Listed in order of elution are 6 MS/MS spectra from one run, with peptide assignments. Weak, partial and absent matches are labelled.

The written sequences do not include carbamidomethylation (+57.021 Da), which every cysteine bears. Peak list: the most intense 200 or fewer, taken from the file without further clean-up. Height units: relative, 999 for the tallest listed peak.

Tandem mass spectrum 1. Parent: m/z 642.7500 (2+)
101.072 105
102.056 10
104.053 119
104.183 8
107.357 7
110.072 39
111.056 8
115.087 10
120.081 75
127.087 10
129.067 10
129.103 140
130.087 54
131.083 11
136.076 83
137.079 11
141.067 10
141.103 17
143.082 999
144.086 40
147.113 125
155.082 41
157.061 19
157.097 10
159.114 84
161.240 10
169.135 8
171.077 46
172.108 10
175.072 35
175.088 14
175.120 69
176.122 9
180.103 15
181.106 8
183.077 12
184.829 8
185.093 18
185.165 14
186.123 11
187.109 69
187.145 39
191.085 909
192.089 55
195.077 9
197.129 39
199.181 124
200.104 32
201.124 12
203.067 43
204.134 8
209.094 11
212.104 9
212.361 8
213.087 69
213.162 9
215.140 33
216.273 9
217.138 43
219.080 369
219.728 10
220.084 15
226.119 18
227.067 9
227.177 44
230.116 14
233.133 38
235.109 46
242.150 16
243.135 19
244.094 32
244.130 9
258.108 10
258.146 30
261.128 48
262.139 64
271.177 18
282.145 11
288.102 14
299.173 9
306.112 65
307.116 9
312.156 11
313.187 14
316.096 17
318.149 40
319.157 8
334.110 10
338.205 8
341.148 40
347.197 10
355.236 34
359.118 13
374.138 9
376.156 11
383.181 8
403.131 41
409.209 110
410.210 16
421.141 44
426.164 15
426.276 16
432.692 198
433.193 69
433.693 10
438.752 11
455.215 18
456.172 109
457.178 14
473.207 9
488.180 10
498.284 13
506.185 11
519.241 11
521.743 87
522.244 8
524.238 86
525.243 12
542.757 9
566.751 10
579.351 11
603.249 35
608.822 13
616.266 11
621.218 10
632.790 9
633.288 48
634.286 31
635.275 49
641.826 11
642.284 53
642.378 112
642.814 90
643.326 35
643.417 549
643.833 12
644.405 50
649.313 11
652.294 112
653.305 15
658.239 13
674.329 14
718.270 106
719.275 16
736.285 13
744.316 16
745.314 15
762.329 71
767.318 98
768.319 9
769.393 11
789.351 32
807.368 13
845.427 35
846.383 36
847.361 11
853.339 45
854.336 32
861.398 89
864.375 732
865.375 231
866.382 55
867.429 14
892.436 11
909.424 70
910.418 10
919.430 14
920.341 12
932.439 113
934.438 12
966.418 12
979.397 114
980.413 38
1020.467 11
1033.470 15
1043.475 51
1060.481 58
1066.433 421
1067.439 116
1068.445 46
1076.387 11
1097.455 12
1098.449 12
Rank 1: SMSDPDQDFDK (good)
Modified residues: none
Protein's organism: Homo sapiens
Neutral mass: 1283.485 Da
Residues whose order the peaks leave open: S1-M2
Fragment annotation: 101.07 [imm Q]; 104.05 [imm M]; 120.08 [imm F]; 129.10 [y1-18]; 130.09 [y1-17]; 147.11 [y1]; 175.07 [int SD-28]; 185.09 [int DP-28]; 191.09 [a2]; 192.09 [a2 isotope]; 203.07 [int SD]; 213.09 [int DP]; 219.08 [b2]; 220.08 [b2 isotope]; 244.09 [int DQ]; 244.13 [y2-18]; 262.14 [y2]; 288.10 [b3-18]; 306.11 [b3]; 307.12 [b3 isotope]; 316.10 [int MSD-18]; 334.11 [int MSD]; 341.15 [int PDQ]; 359.12 [int DQD]; 403.13 [b4-18]; 409.21 [y3]; 410.21 [y3 isotope]; 421.14 [b4]; 432.69 [y7^2]; 433.19 [y7^2 isotope]; 433.69 [y7^2 2nd isotope]; 456.17 [int DPDQ]; 457.18 [int DPDQ isotope]; 506.19 [int DQDF]; 524.24 [y4]; 525.24 [y4 isotope]; 635.28 [y5-17]; 652.29 [y5]; 718.27 [int PDQDFD]; 719.28 [int PDQDFD isotope]; 767.32 [y6]; 768.32 [y6 isotope]; 864.38 [y7]; 865.38 [y7 isotope]; 866.38 [y7 2nd isotope]; 979.40 [y8]; 1066.43 [y9]; 1067.44 [y9 isotope]; 1068.45 [y9 2nd isotope]

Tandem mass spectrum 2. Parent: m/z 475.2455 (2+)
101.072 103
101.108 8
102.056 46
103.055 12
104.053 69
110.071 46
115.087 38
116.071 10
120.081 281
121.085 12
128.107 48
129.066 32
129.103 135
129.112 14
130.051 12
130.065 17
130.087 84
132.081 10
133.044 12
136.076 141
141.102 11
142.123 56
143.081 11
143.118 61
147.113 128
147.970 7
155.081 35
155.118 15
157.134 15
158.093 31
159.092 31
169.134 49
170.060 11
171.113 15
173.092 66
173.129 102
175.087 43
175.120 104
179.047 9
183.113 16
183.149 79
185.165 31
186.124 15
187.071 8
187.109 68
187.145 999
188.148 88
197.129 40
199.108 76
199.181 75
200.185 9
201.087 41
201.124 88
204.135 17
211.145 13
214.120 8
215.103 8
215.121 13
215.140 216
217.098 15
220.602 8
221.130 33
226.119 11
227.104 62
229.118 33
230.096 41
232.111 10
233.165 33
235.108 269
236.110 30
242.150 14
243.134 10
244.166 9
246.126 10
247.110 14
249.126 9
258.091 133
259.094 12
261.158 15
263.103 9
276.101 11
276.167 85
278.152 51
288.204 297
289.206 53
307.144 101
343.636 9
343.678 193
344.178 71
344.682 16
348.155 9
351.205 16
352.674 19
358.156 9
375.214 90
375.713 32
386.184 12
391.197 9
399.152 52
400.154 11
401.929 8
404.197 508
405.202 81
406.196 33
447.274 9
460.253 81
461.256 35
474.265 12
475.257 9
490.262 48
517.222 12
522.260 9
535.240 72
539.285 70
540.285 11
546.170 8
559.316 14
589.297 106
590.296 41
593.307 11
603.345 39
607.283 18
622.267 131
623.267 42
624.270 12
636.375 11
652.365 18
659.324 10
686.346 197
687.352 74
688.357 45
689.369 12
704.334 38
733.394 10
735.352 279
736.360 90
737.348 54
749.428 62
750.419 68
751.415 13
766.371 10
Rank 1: TIISMPCK (firm)
Modified residues: only the fixed ones
Protein's organism: Homo sapiens
Neutral mass: 948.476 Da
Residues whose order the peaks leave open: T1-I2
Fragment annotation: 101.11 [imm K]; 104.05 [imm M]; 129.10 [y1-18]; 130.09 [y1-17]; 133.04 [imm C(cam)]; 147.11 [y1]; 187.15 [a2]; 188.15 [a2 isotope]; 197.13 [b2-18]; 215.14 [b2]; 307.14 [y2]; 386.18 [y3-18]; 404.20 [y3]; 405.20 [y3 isotope]; 535.24 [y4]; 622.27 [y5]; 623.27 [y5 isotope]; 624.27 [y5 2nd isotope]; 735.35 [y6]; 736.36 [y6 isotope]

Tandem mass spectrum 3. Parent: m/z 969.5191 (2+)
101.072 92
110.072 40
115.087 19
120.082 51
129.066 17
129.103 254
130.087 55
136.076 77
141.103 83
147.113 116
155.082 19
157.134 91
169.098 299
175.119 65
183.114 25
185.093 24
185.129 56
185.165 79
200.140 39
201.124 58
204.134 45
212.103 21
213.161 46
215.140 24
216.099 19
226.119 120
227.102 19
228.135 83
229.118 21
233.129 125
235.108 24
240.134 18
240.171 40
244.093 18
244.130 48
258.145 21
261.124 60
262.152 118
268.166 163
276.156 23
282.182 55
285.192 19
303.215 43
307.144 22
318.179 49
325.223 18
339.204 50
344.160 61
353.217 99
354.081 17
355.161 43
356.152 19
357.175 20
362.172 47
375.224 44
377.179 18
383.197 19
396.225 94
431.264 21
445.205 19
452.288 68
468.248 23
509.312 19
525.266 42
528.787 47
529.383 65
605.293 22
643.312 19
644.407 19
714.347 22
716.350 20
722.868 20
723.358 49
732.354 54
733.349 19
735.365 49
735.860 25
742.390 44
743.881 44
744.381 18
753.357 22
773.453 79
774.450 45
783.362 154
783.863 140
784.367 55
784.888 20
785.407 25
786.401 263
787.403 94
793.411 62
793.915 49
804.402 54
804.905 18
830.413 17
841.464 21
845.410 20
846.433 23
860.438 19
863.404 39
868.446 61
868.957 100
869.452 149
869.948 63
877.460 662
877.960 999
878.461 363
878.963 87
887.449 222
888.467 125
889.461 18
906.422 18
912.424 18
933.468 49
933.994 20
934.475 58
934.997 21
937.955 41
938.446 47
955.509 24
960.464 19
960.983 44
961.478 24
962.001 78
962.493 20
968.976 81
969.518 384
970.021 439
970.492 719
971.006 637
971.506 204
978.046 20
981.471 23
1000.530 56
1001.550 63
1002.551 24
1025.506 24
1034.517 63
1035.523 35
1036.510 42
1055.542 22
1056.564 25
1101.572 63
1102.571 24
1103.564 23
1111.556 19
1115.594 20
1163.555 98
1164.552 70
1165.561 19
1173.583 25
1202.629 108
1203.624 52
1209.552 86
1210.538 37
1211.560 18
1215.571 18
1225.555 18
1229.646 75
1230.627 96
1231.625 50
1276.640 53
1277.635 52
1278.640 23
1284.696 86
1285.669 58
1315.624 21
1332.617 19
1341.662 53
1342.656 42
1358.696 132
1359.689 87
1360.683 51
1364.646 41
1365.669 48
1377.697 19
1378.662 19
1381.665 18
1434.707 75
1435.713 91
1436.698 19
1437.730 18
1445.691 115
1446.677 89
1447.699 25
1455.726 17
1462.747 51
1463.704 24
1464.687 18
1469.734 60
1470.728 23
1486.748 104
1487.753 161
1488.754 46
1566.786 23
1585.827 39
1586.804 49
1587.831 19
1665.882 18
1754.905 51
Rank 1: ALPAVQQ[Deamidated]NNLDEDLIRK (tentative) or ALPAVQQNN[Deamidated]LDEDLIRK (speculative) or ALPAVQQN[Deamidated]NLDEDLIRK (speculative)
Protein's organism: Homo sapiens
Neutral mass: 1937.024 Da
Fragment annotation (best match): 101.07 [imm Q]; 129.10 [y1-18]; 130.09 [y1-17]; 147.11 [y1]; 157.13 [a2]; 185.13 [b2]; 268.17 [int PAV]; 282.18 [b3]; 303.22 [y2]; 325.22 [a4]; 353.22 [b4]; 357.18 [int VQQ[Deamidated]]; 396.23 [int PAVQ]; 452.29 [b5]; 525.27 [int PAVQQ[Deamidated]]; 529.38 [y4]; 644.41 [y5]; 735.37 [y12-17^2]; 735.86 [y12-17^2 isotope]; 743.88 [y12^2]; 744.38 [y12^2 isotope]; 773.45 [y6]; 774.45 [y6 isotope]; 793.41 [y13^2]; 793.92 [y13^2 isotope]; 868.45 [y15-18^2]; 877.46 [y15^2]; 877.96 [y15^2 isotope]; 878.46 [y15^2 2nd isotope]; 878.96 [y15^2 3rd isotope]; 933.99 [y16^2]; 969.52 [p^2]; 970.02 [p^2 isotope]; 1115.59 [y9]; 1229.65 [y10]; 1341.66 [y11-17]; 1342.66 [y11-17 isotope]; 1358.70 [y11]; 1359.69 [y11 isotope]; 1360.68 [y11 2nd isotope]; 1469.73 [y12-17]; 1470.73 [y12-17 isotope]; 1486.75 [y12]; 1487.75 [y12 isotope]; 1488.75 [y12 2nd isotope]; 1585.83 [y13]

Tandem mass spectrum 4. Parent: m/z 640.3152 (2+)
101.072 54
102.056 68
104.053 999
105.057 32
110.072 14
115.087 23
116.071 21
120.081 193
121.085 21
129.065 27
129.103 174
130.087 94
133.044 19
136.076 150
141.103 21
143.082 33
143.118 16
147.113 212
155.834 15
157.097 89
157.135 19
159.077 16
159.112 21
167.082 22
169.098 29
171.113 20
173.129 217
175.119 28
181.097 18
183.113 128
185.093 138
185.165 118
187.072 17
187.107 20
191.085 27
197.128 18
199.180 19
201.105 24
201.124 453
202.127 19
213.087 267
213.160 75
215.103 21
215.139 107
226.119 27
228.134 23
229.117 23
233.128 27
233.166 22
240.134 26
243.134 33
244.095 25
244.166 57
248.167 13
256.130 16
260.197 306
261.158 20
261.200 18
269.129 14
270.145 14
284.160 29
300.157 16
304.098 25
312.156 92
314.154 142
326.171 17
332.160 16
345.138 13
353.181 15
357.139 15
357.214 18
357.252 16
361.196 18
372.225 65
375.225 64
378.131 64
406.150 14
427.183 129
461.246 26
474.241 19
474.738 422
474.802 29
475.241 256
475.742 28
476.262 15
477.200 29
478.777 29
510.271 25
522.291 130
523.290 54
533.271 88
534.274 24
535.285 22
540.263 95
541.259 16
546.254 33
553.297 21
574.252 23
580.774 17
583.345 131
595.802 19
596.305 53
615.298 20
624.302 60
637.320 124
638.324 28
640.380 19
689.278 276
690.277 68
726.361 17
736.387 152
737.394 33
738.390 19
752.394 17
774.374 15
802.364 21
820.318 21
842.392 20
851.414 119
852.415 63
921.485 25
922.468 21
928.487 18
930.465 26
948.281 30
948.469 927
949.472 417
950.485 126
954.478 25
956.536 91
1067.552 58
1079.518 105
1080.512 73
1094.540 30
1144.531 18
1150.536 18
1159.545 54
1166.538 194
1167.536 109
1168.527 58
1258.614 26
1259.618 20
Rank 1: ISMPDVDFN[Deamidated]LK (firm)
Modified residues: deamidation on N9
Protein's organism: Homo sapiens
Neutral mass: 1278.616 Da
Residues whose order the peaks leave open: none
Fragment annotation: 104.05 [imm M]; 105.06 [imm M isotope]; 120.08 [imm F]; 121.09 [imm F isotope]; 129.10 [y1-18]; 130.09 [y1-17]; 147.11 [y1]; 173.13 [a2]; 183.11 [b2-18]; 185.09 [int PD-28]; 187.11 [int DV-28]; 201.12 [b2]; 202.13 [b2 isotope]; 213.09 [int PD]; 215.10 [int DV]; 229.12 [int N[Deamidated]L]; 260.20 [y2]; 261.20 [y2 isotope]; 312.16 [int PDV]; 314.15 [b3-18]; 332.16 [b3]; 357.21 [y3-18]; 375.23 [y3]; 378.13 [int DFN[Deamidated]]; 427.18 [int PDVD]; 474.74 [y8^2]; 475.24 [y8^2 isotope]; 475.74 [y8^2 2nd isotope]; 477.20 [int DVDF]; 522.29 [y4]; 523.29 [y4 isotope]; 540.26 [y9^2]; 574.25 [int PDVDF]; 637.32 [y5]; 638.32 [y5 isotope]; 689.28 [int PDVDFN[Deamidated]]; 690.28 [int PDVDFN[Deamidated] isotope]; 736.39 [y6]; 737.39 [y6 isotope]; 851.41 [y7]; 852.42 [y7 isotope]; 930.47 [y8-18]; 948.47 [y8]; 949.47 [y8 isotope]; 1079.52 [y9]; 1080.51 [y9 isotope]; 1166.54 [y10]; 1167.54 [y10 isotope]

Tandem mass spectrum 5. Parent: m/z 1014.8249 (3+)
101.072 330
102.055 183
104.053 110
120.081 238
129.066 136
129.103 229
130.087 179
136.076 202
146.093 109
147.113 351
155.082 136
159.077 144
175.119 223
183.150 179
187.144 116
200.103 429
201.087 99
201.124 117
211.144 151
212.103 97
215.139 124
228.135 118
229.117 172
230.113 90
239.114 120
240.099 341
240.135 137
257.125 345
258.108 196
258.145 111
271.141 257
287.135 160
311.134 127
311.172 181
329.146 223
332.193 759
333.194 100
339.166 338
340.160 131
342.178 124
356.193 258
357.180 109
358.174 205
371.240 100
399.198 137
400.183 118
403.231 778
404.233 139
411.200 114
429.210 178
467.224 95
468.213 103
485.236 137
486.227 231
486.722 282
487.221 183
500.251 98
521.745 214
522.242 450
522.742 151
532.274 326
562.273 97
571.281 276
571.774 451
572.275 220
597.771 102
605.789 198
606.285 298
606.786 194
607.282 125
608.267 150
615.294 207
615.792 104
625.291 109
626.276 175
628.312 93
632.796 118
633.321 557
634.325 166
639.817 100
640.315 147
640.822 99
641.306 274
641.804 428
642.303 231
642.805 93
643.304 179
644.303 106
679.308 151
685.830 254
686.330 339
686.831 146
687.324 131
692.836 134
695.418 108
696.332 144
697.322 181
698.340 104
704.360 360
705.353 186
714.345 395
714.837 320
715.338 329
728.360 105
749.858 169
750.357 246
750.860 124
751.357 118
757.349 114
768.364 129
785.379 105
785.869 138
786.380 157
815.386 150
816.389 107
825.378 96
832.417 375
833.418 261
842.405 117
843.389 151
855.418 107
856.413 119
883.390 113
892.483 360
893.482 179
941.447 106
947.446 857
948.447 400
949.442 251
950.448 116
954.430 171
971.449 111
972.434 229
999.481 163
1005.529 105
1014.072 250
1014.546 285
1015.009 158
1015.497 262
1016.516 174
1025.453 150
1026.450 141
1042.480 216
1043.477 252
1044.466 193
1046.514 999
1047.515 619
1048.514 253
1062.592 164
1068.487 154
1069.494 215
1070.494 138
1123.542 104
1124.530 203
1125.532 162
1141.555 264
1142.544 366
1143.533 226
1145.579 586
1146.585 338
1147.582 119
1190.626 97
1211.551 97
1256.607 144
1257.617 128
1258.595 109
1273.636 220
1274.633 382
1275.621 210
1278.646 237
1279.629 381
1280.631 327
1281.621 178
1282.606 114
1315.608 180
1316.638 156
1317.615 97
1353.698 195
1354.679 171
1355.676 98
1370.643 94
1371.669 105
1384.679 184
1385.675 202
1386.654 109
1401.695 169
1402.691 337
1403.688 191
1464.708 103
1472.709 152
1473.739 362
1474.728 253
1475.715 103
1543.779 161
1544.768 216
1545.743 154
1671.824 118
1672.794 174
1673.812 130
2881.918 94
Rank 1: QQVEGTAQ[Deamidated]EAVSAAGAAAQQVVDQATEAGQK (good) or QQVEGTAQEAVSAAGAAAQQ[Deamidated]VVDQATEAGQK (speculative)
Modified residues: deamidation on Q8
Protein's organism: Homo sapiens
Neutral mass: 3041.453 Da
Residues whose order the peaks leave open: G5-A7, S12-A14, G15-A16, G29-Q30
Fragment annotation (best match): 101.07 [a1]; 102.06 [imm E]; 129.07 [int AG]; 129.10 [y1-18]; 130.09 [y1-17]; 147.11 [y1]; 159.08 [int GT]; 200.10 [int AQ]; 201.09 [int AQ[Deamidated]]; 201.12 [int VE-28]; 212.10 [int GTA-18]; 228.14 [int QV]; 229.12 [int VE]; 230.11 [int GTA]; 239.11 [b2-18]; 240.10 [b2-17]; 257.13 [b2]; 258.11 [int EAG]; 258.15 [y2-17]; 271.14 [int AAQ]; 287.14 [int SAAG]; 332.19 [y3]; 333.19 [y3 isotope]; 339.17 [b3-17]; 342.18 [int AAAQ]; 356.19 [b3]; 357.18 [int QVE]; 399.20 [int AAQQ]; 403.23 [y4]; 404.23 [y4 isotope]; 467.22 [b4-18]; 468.21 [b4-17]; 485.24 [b4]; 532.27 [y5]; 625.29 [b6-18]; 626.28 [b6-17]; 628.31 [y12-18^2]; 633.32 [y6]; 634.33 [y6 isotope]; 687.32 [y7-17]; 692.84 [y13-17^2]; 696.33 [b7-18]; 697.32 [b7-17]; 704.36 [y7]; 714.35 [b7]; 728.36 [y14-17^2]; 815.39 [y8-17]; 816.39 [y8-17 isotope]; 825.38 [b8-18]; 832.42 [y8]; 833.42 [y8 isotope]; 843.39 [b8]; 947.45 [y9]; 948.45 [y9 isotope]; 954.43 [b9-18]; 972.43 [b9]; 1025.45 [b10-18]; 1026.45 [b10-18 isotope]; 1043.48 [b10]; 1046.51 [y10]; 1047.52 [y10 isotope]; 1048.51 [y10 2nd isotope]; 1124.53 [b11-18]; 1125.53 [b11-18 isotope]; 1142.54 [b11]; 1145.58 [y11]; 1146.59 [y11 isotope]; 1147.58 [y11 2nd isotope]; 1211.55 [b12-18]; 1256.61 [y12-17]; 1257.62 [y12-17 isotope]; 1273.64 [y12]; 1279.63 [y27^2]; 1282.61 [b13-18]; 1384.68 [y13-17]; 1385.68 [y13-17 isotope]; 1401.70 [y13]; 1543.78 [y15]; 1671.82 [y17]

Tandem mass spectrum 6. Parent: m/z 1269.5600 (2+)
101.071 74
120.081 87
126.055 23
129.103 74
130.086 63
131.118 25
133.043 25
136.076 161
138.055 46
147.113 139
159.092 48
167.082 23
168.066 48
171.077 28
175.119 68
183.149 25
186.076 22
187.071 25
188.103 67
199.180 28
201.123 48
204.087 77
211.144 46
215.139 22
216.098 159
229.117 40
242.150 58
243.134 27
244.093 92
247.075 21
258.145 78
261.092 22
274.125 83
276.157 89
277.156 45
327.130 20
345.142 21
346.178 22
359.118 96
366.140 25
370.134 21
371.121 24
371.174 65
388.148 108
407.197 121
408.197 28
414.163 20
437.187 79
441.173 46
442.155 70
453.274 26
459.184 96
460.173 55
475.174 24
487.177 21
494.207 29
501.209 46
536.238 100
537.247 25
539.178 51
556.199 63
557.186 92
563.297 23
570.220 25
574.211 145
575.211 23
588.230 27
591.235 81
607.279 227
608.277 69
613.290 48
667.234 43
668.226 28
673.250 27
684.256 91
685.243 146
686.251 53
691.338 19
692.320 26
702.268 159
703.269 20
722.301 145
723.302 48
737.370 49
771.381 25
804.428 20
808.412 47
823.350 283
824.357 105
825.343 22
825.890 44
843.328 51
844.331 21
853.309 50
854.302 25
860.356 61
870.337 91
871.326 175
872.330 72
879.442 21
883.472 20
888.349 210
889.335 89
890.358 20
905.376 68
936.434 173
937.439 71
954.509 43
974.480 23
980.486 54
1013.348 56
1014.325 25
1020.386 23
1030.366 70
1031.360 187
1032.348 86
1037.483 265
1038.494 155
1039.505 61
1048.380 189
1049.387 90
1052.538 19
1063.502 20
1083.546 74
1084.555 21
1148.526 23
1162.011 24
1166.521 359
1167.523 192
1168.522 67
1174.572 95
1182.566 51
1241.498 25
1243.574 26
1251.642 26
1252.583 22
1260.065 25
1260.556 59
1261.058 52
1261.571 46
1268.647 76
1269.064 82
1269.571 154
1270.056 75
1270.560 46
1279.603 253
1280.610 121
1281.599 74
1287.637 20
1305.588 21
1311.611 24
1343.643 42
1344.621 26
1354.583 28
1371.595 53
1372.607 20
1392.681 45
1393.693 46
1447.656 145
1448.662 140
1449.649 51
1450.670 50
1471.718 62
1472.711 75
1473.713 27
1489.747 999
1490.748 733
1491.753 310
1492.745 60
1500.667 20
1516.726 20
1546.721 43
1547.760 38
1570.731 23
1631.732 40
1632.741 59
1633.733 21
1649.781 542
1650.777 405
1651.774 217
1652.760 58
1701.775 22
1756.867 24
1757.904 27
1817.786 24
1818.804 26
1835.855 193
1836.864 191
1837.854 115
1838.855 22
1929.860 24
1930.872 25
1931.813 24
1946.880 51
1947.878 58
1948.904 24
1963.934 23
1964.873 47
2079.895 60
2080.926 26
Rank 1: NTGDADQWCPLLETLTDAEMEK isolated at M+1 (good)
Modified residues: only the fixed ones
Protein's organism: Homo sapiens
Neutral mass: 2537.105 Da (M+1 peak)
Residues whose order the peaks leave open: N1-T2, G3-D4
Fragment annotation: 101.07 [imm Q]; 129.10 [y1-18]; 130.09 [y1-17]; 133.04 [imm C(cam)]; 147.11 [y1]; 159.09 [imm W]; 183.15 [int PL-28]; 187.07 [int DA]; 188.10 [a2]; 211.14 [int PL]; 215.14 [int TL]; 216.10 [b2]; 243.13 [int LE]; 244.09 [int DQ]; 258.15 [y2-18]; 261.09 [int EM]; 276.16 [y2]; 345.14 [int TGDA]; 359.12 [int GDAD]; 370.13 [b4-18]; 371.12 [b4-17]; 371.17 [int CPL]; 388.15 [b4]; 407.20 [y3]; 408.20 [y3 isotope]; 441.17 [b5-18]; 442.16 [b5-17]; 453.27 [int PLLE]; 459.18 [b5]; 475.17 [int QWC]; 501.21 [int ADQW]; 536.24 [y4]; 537.25 [y4 isotope]; 556.20 [b6-18]; 557.19 [b6-17]; 574.21 [b6]; 575.21 [b6 isotope]; 607.28 [y5]; 608.28 [y5 isotope]; 684.26 [b7-18]; 685.24 [b7-17]; 686.25 [b7-17 isotope]; 702.27 [b7]; 703.27 [b7 isotope]; 722.30 [y6]; 723.30 [y6 isotope]; 823.35 [y7]; 824.36 [y7 isotope]; 860.36 [a8]; 870.34 [b8-18]; 871.33 [b8-17]; 872.33 [b8-17 isotope]; 888.35 [b8]; 936.43 [y8]; 937.44 [y8 isotope]; 1020.39 [a9]; 1030.37 [b9-18]; 1031.36 [b9-17]; 1037.48 [y9]; 1038.49 [y9 isotope]; 1039.51 [y9 2nd isotope]; 1048.38 [b9]; 1049.39 [b9 isotope]; 1166.52 [y10]; 1167.52 [y10 isotope]; 1168.52 [y10 2nd isotope]; 1241.50 [b11-17]; 1260.07 [p-18^2]; 1260.56 [p-17^2]; 1261.06 [p-17^2 isotope]; 1269.06 [p^2]; 1269.57 [p^2 isotope]; 1279.60 [y11]; 1280.61 [y11 isotope]; 1354.58 [b12-17]; 1371.60 [b12]; 1372.61 [b12 isotope]; 1392.68 [y12]; 1393.69 [y12 isotope]; 1472.71 [y13-17]; 1473.71 [y13-17 isotope]; 1489.75 [y13]; 1490.75 [y13 isotope]; 1491.75 [y13 2nd isotope]; 1492.75 [y13 3rd isotope]; 1632.74 [y14-17]; 1633.73 [y14-17 isotope]; 1649.78 [y14]; 1650.78 [y14 isotope]; 1651.77 [y14 2nd isotope]; 1835.86 [y15]; 1836.86 [y15 isotope]; 1837.85 [y15 2nd isotope]; 1838.86 [y15 3rd isotope]; 1946.88 [y16-17]; 1947.88 [y16-17 isotope]

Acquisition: The sample is from Homo sapiens. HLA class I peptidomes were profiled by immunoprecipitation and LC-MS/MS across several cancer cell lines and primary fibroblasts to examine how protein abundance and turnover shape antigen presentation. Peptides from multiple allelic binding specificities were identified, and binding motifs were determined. Sample conditions: material: cells; extract: HLA class I bound peptides (immunoprecipitation); fraction: SCX fraction 1. Fragmentation used: HCD.